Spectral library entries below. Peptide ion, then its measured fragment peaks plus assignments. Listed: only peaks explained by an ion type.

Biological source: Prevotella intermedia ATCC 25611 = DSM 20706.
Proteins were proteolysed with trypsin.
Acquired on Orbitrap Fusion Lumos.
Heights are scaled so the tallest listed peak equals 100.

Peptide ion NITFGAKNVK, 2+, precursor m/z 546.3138
#1 86.097/8 <imm L/I>
#2 129.102/9 <y1-H2O>
#3 147.114/12 <y1>
#4 200.141/100 <a2>
#5 228.136/31 <b2>
#6 311.173/9 <b3-H2O>
#7 329.184/9 <b3>
#8 360.226/8 <y3>
#9 382.229/6 <y7^2+>
#10 432.755/23 <y8^2+>
#11 488.325/8 <y4>
#12 537.806/5 <precursor-NH3^2+>
#13 616.383/29 <y6>
#14 763.452/36 <y7>
#15 864.501/84 <y8>
Match confidence: 99%

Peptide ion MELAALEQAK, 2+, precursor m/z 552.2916
#1 86.097/18 <imm L/I>
#2 101.072/2 <imm Q>
#3 104.053/42 <imm M>
#4 129.103/6 <y1-H2O>
#5 147.114/5 <y1>
#6 157.135/7 <LA-CO internal>
#7 185.130/10 <LA internal>
#8 215.140/4 <EL-CO internal>
#9 218.152/7 <y2>
#10 233.097/66 <a2>
#11 240.100/3 <EQ-H2O internal>
#12 243.136/6 <EL internal>
#13 256.168/8 <LAA internal>
#14 258.110/3 <EQ internal>
#15 261.092/100 <b2>
#16 296.163/3 <ELA-H2O internal>
#17 314.173/6 <ELA internal>
#18 328.201/6 <y3-H2O>
#19 329.185/8 <y3-NH3>
#20 346.211/14 <y3>
#21 356.166/2 <b3-H2O>
#22 371.195/5 <LEQ internal>
#23 374.177/20 <b3>
#24 385.211/7 <ELAA internal>
#25 442.233/4 <ALEQ internal>
#26 445.215/3 <b4>
#27 457.245/6 <y4-H2O>
#28 475.255/18 <y4>
#29 588.340/23 <y5>
#30 659.377/47 <y6>
#31 730.415/56 <y7>
#32 843.500/50 <y8>
#33 954.533/2 <y9-H2O>
#34 972.543/13 <y9>
#35 973.547/14 <y9 isotope>
Match confidence: 99%

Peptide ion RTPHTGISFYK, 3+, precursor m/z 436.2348
#1 110.071/76 <imm H>
#2 120.080/59 <imm F>
#3 129.102/87 <y1-H2O>
#4 130.086/60 <y1-NH3>
#5 136.076/100 <imm Y>
#6 143.118/18 <GI-CO internal>
#7 147.113/62 <y1>
#8 171.113/39 <GI internal>
#9 246.637/55 <b4^2+>
#10 297.160/16 <b5^2+>
#11 310.176/36 <y2>
#12 316.667/34 <b6-H2O^2+>
#13 325.672/34 <b6^2+>
#14 373.209/13 <b7-H2O^2+>
#15 382.214/17 <b7^2+>
#16 416.725/78 <b8-H2O^2+>
#17 425.729/40 <b8^2+>
#18 430.231/58 <precursor-H2O^3+>
#19 490.260/29 <b9-H2O^2+>
#20 492.268/31 <b4>
#21 499.263/47 <b9^2+>
#22 714.383/31 <y6>
#23 815.426/25 <y7>
Match confidence: 99%

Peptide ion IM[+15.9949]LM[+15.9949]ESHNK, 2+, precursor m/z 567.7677
#1 86.096/46 <imm L/I>
#2 129.102/20 <y1-H2O>
#3 147.113/25 <y1>
#4 197.128/28 <b2-CH4SO>
#5 233.132/30 <a2>
#6 261.127/82 <b2>
#7 261.156/42 <y2>
#8 437.709/17 <y7^2+>
#9 479.228/55 <y8-CH4SO^2+>
#10 485.247/26 <y4>
#11 511.228/44 <y8^2+>
#12 535.770/90 <precursor-CH4SO^2+>
#13 697.324/31 <y6-CH4SO>
#14 761.320/39 <y6>
#15 810.411/73 <y7-CH4SO>
#16 874.408/100 <y7>
#17 957.441/25 <y8-CH4SO>
Match confidence: 99%